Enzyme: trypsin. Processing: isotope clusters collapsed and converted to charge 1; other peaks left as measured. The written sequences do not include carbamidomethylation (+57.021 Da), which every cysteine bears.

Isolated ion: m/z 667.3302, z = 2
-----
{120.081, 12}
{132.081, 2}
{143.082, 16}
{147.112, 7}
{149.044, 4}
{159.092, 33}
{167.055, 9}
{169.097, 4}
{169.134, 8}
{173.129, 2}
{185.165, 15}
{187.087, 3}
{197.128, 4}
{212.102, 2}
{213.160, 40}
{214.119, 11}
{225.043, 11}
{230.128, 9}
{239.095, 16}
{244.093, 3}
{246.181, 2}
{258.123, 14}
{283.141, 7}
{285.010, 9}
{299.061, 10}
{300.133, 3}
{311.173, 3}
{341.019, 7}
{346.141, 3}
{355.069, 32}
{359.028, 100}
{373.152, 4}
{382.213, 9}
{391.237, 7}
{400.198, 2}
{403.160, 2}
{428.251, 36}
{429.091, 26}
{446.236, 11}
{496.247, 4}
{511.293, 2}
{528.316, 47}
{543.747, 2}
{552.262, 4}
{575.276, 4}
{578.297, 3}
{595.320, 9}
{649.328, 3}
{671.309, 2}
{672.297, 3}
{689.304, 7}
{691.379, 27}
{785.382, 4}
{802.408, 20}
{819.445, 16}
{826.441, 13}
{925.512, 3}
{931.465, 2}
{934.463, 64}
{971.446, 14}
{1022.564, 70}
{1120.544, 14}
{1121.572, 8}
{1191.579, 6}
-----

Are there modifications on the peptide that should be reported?
The answer is no.

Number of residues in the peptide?
12 amino acid residues.

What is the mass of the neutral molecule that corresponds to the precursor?
1332.646 Da = 2 × (m/z − 1.00728).

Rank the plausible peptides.
- AAAWDQYPNAVK (firm)

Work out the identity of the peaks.
143.082  b2
147.112  y1
159.092  W immonium
214.119  b3
246.181  y2
283.141  int(PNA)
373.152  int(AWD)
400.198  b4
511.293  y5-NH3
528.316  y5
552.262  y9-NH3++
691.379  y6
802.408  y7-NH3
819.445  y7
934.463  y8
1120.544  y9
1191.579  y10

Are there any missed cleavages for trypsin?
None were missed.